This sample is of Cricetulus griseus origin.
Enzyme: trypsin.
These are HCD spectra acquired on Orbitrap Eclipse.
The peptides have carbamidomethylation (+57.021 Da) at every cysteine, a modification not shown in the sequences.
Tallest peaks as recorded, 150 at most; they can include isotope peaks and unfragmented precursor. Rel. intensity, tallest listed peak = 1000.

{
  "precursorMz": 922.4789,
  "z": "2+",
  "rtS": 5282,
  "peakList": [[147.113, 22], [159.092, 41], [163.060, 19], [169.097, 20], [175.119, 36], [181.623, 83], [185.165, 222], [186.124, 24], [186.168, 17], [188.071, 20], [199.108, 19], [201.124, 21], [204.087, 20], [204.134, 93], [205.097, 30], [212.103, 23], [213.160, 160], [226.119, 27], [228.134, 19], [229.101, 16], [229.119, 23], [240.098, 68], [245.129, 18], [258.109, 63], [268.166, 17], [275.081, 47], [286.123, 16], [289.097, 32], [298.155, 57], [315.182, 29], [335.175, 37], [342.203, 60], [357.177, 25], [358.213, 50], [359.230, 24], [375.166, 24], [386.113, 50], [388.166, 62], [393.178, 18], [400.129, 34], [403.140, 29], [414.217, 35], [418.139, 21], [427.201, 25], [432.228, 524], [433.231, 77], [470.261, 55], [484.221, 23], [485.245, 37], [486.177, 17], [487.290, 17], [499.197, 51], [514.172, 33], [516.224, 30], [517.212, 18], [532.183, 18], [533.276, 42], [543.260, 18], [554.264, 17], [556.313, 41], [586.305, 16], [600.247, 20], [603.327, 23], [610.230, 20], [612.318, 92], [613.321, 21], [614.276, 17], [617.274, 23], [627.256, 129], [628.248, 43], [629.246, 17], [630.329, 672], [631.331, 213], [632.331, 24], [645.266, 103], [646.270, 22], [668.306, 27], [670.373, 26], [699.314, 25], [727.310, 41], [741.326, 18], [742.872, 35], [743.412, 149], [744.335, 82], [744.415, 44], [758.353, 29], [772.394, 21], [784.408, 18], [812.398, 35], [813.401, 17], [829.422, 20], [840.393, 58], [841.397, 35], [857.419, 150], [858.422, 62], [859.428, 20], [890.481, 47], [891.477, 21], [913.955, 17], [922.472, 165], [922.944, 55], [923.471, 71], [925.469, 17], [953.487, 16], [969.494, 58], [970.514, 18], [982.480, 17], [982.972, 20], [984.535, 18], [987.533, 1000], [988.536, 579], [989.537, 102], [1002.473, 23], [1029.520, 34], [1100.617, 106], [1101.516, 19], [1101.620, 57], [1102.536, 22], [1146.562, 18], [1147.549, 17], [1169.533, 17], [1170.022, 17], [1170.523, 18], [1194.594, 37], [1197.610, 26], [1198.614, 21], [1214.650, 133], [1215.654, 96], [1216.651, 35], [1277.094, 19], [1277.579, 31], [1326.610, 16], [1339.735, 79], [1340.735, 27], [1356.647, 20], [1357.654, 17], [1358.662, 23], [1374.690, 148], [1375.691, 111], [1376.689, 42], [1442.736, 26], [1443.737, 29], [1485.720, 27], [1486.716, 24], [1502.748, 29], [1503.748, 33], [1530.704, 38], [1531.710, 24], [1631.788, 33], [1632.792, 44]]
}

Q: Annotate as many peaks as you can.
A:
y9	987.533
y6	630.329
y9 13C	988.536
y4	432.228
a2	185.165
y6 13C	631.331
prec^2	922.472
b2	213.160
b7	857.419
y7	743.412
y12	1374.690
y11	1214.650
y12 13C	1375.691
y10	1100.617
y9 13C2	989.537
y11 13C	1215.654
y2	204.134
y6-H2O	612.318
b6	744.335
y4 13C	433.231
EQ-H2O internal	240.098
EQ internal	258.109
CNL internal	388.166
b7 13C	858.422
b3	342.203
b7-NH3	840.393
y10 13C	1101.620
b4	470.261
LPF internal	358.213
CN internal	275.081
y8	890.481
y14 13C	1632.792
y7 13C	744.415
y5	533.276
y12 13C2	1376.689
PFLPT internal	556.313
b6-NH3	727.310
y3	335.175
y11 13C2	1216.651
b7-NH3 13C	841.397
y13-H2O^2	742.872
y4-H2O	414.217
EQC-H2O internal	400.129
y14	1631.788
y13 13C	1503.748
QC internal	289.097
QCNL internal	516.224
QCN internal	403.140
y13	1502.748
y13-NH3	1485.720
VEQ internal	357.177
PTPM internal	427.201
y13-NH3 13C	1486.716
y6 13C2	632.331
y2-H2O	186.124
VE internal	229.119
PTPMG internal	484.221
y1	147.113
y6-H2O 13C	613.321
VE-CO internal	201.124
EQC internal	418.139
y8 13C	891.477
a7	829.422
b7 13C2	859.428
NL internal	228.134
PT internal	199.108
EQCN internal	532.183
y9-NH3	970.514
PF internal	245.129
VEQC internal	517.212
a2 13C	186.168
prec-NH3^2	913.955
PMG internal	286.123
PM internal	229.101

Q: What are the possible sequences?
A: LVEQCNLPFLPTPMGK (secure, 99%)

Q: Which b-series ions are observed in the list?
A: b2, b3, b4, b6 and b7.

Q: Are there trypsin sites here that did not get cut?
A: The peptide contains none.

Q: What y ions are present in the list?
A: y1, y2, y3, y4, y5, y6, y7, y8, y9, y10, y11, y12, y13 and y14.

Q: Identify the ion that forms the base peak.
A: Assignment for m/z 987.533: y9, i.e. the last 9 residues (PFLPTPMGK), charge 1+.